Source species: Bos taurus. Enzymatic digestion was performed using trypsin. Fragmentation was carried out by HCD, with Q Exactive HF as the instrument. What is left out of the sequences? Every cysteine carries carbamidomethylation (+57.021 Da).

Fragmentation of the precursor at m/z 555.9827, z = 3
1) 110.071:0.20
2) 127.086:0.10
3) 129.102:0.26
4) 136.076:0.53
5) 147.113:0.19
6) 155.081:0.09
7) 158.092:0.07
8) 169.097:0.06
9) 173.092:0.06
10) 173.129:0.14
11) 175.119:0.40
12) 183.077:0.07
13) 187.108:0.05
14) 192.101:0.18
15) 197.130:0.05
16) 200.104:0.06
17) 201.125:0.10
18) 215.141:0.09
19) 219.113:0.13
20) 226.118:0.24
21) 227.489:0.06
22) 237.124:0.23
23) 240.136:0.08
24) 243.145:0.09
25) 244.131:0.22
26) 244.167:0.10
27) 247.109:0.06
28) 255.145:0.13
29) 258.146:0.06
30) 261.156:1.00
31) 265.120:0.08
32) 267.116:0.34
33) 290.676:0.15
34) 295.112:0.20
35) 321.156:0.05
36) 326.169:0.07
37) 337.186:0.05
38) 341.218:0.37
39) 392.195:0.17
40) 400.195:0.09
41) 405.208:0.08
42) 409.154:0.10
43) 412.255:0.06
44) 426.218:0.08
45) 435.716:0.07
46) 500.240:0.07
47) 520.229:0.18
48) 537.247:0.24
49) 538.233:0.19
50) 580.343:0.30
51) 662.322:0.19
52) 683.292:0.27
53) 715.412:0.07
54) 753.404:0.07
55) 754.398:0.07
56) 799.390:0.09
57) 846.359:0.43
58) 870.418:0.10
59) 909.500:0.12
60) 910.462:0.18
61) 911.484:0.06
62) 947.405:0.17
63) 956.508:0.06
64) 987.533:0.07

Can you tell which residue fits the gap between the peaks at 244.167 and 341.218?
The spacing of 97.051 matches proline (P), whose residue mass is 97.053.

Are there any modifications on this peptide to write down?
No, there is none to report.

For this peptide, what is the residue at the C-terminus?
The residue is lysine (K).

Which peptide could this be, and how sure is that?
KKPMSLASGSVPAAPPK (confidence 99%)

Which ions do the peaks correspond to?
{"y1": 147.113, "y2": 244.167, "y3": 341.218, "y4": 412.255, "y6": 580.343, "y6++": 290.676, "b2++": 129.102, "b10": 987.533}